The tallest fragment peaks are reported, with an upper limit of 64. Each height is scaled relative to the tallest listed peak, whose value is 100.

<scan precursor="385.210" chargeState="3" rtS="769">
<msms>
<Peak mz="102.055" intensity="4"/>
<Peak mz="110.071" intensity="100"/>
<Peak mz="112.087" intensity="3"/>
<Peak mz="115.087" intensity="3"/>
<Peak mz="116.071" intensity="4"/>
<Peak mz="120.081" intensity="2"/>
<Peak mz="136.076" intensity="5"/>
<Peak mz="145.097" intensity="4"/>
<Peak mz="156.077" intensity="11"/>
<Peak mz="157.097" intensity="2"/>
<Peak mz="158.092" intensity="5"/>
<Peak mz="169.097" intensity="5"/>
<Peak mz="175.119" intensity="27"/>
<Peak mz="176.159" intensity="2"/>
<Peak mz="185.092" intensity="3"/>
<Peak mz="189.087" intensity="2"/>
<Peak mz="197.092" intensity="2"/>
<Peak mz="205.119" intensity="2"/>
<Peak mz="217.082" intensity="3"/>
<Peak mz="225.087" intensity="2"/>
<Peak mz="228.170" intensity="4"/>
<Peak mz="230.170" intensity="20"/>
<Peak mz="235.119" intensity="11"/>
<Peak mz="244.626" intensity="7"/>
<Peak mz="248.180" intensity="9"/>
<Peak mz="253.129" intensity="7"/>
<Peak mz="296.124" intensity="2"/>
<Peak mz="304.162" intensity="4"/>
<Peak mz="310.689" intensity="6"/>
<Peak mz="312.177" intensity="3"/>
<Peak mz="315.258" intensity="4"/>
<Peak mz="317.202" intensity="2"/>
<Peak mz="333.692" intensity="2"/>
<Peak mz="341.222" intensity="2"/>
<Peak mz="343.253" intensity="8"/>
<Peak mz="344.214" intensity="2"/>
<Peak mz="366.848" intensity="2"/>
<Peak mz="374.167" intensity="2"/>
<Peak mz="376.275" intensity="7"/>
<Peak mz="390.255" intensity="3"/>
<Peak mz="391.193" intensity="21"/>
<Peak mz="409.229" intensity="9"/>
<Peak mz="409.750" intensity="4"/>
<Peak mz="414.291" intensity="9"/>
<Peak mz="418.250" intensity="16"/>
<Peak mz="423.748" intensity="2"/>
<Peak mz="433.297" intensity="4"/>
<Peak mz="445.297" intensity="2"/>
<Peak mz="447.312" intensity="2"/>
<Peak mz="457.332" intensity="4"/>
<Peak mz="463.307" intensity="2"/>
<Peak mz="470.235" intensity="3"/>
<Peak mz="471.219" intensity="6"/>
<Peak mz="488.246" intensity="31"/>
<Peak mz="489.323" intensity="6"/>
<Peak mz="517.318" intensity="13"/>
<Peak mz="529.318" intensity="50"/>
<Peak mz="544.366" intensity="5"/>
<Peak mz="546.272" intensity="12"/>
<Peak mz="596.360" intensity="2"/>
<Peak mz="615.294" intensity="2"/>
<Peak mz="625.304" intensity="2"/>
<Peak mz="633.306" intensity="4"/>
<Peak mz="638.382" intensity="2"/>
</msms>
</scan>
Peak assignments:
- 175.119: y1 +R
- 304.162: y2 +E
- 391.193: y3 +S
- 488.246: y4 +P
- 244.626: y4++
- 625.304: y5 +H
- 343.253: b1 +[TMT6plex]-L
- 414.291: b2 +A
- 529.318: b3 +D
- 333.692: b4++ +H
- 158.092: y1-NH3
- 374.167: y3-NH3
- 470.235: y4-H2O
- 471.219: y4-NH3
- 315.258: a1
- 157.097: PS-CO internal
- 185.092: PS internal
- 189.087: SE-CO internal
- 217.082: SE internal
- 235.119: HP internal
- 102.055: imm(E)
- 110.071: imm(H)
- 112.087: imm(R-NH3)
- 230.170: whole tag
Candidate sequences: {"[TMT6plex]-LADHPSER": 0.99}
Chemical formula: C46[13C]4H81N14[15N]O16 | Cleavages seen: 7 of 7 | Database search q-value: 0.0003 | Protein's organism: Homo sapiens | Measured neutral mass: 1152.608 Da | Stretches of unproven order: none

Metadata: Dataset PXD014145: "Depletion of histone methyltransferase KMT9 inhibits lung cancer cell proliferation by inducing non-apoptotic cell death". The biological material was derived from Homo sapiens. Recorded for this sample: strain: A549; material: cells; time: 3 days after transfection; medium: DMEM with 10% fetal calf serum; mixed conditions: siControl and siKMT9alpha knock-down, 4 replicates each. Protease: trypsin. Instrument and fragmentation method: Q Exactive, HCD.